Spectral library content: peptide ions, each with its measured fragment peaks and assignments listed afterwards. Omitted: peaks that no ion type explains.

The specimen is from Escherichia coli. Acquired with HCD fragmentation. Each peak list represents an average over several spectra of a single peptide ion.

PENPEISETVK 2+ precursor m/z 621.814
m/z 129.102: 20 y1-H2O
m/z 130.087: 10 y1-NH3
m/z 147.113: 18 y1
m/z 199.107: 12 a2
m/z 227.103: 20 b2
m/z 246.180: 6 y2
m/z 318.129: 4 int(SET)
m/z 324.125: 7 b3-NH3
m/z 347.228: 7 y3
m/z 451.743: 12 y8²⁺
m/z 476.272: 4 y4
m/z 563.303: 12 y5
m/z 573.296: 100 y10²⁺
m/z 613.294: 4 precursor-NH3²⁺
m/z 676.389: 22 y6
m/z 787.417: 6 y7-H2O
m/z 788.431: 3 y7-H2O iso1
m/z 805.426: 9 y7
m/z 902.470: 14 y8
m/z 999.482: 7 y9-NH3
m/z 1016.540: 5 y9
m/z 1145.569: 4 y10
Certainty: confident

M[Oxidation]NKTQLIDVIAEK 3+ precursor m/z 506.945
m/z 129.103: 100 y1-H2O
m/z 130.087: 32 y1-NH3
m/z 147.114: 60 y1
m/z 258.147: 16 y2-H2O
m/z 276.158: 17 y2
m/z 296.159: 15 int(IAE-H2O)
m/z 310.150: 7 b5²⁺
m/z 314.174: 7 int(IAE)
m/z 347.195: 43 y3
m/z 366.692: 6 b6²⁺
m/z 399.227: 14 int(DVIA)
m/z 460.281: 32 y4
m/z 559.353: 22 y5
m/z 619.290: 29 b5
m/z 668.378: 10 b6-CH4SO
m/z 674.377: 82 y6
m/z 732.377: 31 b6
m/z 787.462: 28 y7
Certainty: confident